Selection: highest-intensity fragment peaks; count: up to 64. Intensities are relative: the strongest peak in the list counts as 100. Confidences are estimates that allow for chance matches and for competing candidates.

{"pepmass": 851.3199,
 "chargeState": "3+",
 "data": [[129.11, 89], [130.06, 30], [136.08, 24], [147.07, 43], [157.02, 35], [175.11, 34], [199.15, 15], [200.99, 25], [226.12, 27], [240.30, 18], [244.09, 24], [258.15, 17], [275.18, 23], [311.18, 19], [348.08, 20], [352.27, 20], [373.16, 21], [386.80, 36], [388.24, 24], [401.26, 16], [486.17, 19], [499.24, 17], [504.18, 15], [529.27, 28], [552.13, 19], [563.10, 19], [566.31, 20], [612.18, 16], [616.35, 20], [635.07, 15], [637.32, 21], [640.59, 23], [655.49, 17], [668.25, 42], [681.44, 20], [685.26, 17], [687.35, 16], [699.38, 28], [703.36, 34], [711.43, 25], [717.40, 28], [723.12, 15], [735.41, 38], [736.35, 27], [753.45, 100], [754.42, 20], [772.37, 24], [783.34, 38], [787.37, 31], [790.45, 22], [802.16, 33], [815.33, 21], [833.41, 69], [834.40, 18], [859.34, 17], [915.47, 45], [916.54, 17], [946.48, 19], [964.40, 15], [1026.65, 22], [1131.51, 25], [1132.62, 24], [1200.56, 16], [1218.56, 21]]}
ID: [+42.0106]-AEAKSSSSSSS[+79.9663]SSSEDSS[+79.9663]EEEKK
Chance of being right: 5%
Alternatives: [+42.0106]-AEAKSSSSS[+79.9663]SSSSSEDSS[+79.9663]EEEKK [5%]; [+42.0106]-AEAKSSSSSSSSSSEDS[+79.9663]S[+79.9663]EEEKK [5%]; [+42.0106]-AEAKSSSSSSSSSS[+79.9663]EDSS[+79.9663]EEEKK [5%]
The site of the modification is ambiguous.
Matched peaks, taking the likeliest candidate: 147.07 (y1) | 275.18 (y2) | 668.25 (y11++) | 711.43 (y12++) | 529.27 (b5) | 616.35 (b6) | 703.36 (b7) | 352.27 (b7++) | 790.45 (b8) | 964.40 (b10) | 1131.51 (b11) | 566.31 (b11++) | 1218.56 (b12) | 129.11 (y1-H2O) | 685.26 (b7-H2O) | 772.37 (b8-H2O) | 859.34 (b9-H2O)

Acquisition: The sample material stems from Mus musculus. MS used: Orbitrap Fusion Lumos. The fragment scans are low resolution (about ±0.5 m/z).